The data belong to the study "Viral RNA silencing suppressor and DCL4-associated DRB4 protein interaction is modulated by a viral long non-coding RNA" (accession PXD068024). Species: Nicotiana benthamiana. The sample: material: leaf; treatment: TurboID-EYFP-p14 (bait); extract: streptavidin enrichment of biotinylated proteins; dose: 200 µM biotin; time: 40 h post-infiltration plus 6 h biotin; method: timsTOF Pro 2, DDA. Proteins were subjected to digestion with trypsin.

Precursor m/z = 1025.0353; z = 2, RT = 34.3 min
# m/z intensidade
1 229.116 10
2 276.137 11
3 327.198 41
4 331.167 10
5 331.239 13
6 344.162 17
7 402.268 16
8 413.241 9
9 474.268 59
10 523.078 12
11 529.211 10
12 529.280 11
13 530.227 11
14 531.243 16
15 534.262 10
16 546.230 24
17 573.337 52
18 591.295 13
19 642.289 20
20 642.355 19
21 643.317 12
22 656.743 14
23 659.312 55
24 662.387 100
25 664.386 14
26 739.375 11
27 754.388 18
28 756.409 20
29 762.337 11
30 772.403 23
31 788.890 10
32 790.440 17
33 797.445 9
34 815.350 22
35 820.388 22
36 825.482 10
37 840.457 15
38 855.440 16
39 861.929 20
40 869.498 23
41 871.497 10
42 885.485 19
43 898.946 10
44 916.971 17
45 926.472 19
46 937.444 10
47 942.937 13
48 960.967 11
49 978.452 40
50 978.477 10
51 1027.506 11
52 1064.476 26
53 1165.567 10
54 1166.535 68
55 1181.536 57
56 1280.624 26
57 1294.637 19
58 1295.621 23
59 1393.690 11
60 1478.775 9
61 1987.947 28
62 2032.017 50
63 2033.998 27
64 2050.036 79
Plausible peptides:
  VVQFVTNNEDLQPYAALK (confidence 0.90)
Mods: none
Elemental formula: C93H145N23O29
Theoretical neutral mass: 2048.0579 Da
Precursor neutral mass: 2048.056 Da
Peak identities: b3 (327.20), y3 (331.24), y4 (402.27), b4 (474.27), b5 (573.34), y6 (662.39), y7 (790.44), y15²⁺ (861.93), y16-H2O²⁺ (916.97)